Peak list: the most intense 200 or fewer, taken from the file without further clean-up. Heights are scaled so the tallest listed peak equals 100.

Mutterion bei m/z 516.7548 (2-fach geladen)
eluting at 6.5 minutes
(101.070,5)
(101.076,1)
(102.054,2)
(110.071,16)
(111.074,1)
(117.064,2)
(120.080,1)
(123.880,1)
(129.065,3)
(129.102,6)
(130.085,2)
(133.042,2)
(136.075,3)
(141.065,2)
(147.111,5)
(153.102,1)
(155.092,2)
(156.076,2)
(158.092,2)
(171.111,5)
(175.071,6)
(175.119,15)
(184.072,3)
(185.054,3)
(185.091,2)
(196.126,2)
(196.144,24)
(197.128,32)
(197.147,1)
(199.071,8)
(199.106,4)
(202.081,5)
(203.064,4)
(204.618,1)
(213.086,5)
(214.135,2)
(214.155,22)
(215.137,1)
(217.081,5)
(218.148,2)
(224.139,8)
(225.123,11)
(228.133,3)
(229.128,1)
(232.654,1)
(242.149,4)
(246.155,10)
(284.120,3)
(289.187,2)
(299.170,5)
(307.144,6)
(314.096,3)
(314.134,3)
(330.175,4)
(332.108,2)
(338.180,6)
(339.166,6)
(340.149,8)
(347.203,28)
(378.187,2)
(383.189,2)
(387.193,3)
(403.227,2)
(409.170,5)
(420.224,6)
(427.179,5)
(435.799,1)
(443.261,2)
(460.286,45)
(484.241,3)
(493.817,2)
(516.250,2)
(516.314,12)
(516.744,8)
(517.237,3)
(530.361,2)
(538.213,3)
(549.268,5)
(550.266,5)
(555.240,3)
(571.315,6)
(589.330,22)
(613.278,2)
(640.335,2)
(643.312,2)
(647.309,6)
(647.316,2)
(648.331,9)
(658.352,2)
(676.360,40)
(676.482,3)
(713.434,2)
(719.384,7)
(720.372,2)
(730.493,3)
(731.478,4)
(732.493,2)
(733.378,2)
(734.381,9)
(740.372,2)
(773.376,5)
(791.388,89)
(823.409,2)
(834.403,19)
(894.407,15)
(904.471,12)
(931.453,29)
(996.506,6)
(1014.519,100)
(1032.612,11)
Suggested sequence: TPDAVELC(+57.02)K (90%)
PTMs: carbamidomethylation on C8
Elemental formula: C43H73N11O16S
Monoisotopic mass: 1031.4957 Da
Residues the ladder does not order: none
Fragment matches:
y1	147.11
y2	307.14
y3	420.22
y4	549.27
y5	648.33
y6	719.38
y7	834.40
y8	931.45
b2	199.11
b3	314.13
b5	484.24
b6	613.28
y1-H2O	129.10
y1-NH3	130.09
a2	171.11
imm. E	102.05
imm. C(cam)	133.04

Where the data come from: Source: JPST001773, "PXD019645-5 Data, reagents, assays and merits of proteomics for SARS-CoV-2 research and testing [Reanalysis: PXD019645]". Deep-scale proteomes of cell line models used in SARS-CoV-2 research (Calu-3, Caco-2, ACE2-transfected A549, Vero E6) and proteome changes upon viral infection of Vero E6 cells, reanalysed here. Proteins were cut into peptides with trypsin. Instrument | Orbitrap Fusion Lumos.